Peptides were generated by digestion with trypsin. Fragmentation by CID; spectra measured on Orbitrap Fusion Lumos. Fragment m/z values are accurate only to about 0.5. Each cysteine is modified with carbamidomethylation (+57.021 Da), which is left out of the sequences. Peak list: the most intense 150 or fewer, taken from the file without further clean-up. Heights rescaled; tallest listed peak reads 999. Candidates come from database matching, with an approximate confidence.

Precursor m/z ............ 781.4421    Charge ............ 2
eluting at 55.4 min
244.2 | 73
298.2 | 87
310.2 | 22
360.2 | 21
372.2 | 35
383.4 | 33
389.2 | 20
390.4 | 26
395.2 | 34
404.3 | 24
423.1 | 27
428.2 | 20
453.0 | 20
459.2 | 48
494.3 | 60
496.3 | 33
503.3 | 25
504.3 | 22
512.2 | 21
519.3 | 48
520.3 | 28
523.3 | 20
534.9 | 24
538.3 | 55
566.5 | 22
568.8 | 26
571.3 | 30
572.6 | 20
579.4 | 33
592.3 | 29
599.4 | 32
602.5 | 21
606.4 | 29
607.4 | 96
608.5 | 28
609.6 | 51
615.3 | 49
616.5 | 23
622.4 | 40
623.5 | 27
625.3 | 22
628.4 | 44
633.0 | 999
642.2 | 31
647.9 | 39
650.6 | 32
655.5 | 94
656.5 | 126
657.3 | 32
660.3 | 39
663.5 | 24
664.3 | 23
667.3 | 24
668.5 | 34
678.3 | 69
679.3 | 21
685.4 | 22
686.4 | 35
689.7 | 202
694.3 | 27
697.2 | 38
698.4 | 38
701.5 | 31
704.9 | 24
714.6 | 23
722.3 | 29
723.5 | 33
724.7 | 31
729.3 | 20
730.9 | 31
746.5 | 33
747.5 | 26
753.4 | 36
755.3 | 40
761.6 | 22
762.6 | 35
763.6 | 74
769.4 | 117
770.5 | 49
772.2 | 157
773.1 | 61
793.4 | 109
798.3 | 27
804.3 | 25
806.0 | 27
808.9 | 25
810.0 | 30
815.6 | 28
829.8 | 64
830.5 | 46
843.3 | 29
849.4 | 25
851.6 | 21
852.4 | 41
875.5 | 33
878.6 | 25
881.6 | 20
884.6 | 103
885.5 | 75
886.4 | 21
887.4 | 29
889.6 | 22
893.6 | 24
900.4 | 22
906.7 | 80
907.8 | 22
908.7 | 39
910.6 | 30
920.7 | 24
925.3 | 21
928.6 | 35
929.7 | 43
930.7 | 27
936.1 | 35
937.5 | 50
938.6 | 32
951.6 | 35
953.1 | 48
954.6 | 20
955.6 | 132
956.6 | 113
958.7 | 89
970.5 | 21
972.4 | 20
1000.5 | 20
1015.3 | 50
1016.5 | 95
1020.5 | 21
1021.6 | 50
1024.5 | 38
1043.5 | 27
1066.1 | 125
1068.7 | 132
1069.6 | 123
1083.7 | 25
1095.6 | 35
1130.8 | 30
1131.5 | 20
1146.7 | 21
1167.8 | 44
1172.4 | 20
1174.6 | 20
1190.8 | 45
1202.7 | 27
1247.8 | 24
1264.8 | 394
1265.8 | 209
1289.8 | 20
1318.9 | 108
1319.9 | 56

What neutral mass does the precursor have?
Evaluating 2 × (m/z − 1.00728) gives 1560.870 Da.

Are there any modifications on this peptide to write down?
No, none.

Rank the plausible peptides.
SPIPVIADIHFQPK
Conf.: high

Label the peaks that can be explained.
  244.2 y_2
  298.2 b_3
  372.2 y_3
  395.2 b_4
  494.3 b_5
  519.3 y_4
  607.4 b_6
  608.5 b_6 iso1
  633.0 y_11++
  656.5 y_5
  657.3 y_5 iso1
  689.7 y_12++
  769.4 y_6
  770.5 y_6 iso1
  793.4 b_8
  884.6 y_7
  885.5 y_7 iso1
  955.6 y_8
  1068.7 y_9
  1167.8 y_10
  1247.8 y_11-NH3
  1264.8 y_11
  1265.8 y_11 iso1
  1318.9 b_12
  1319.9 b_12 iso1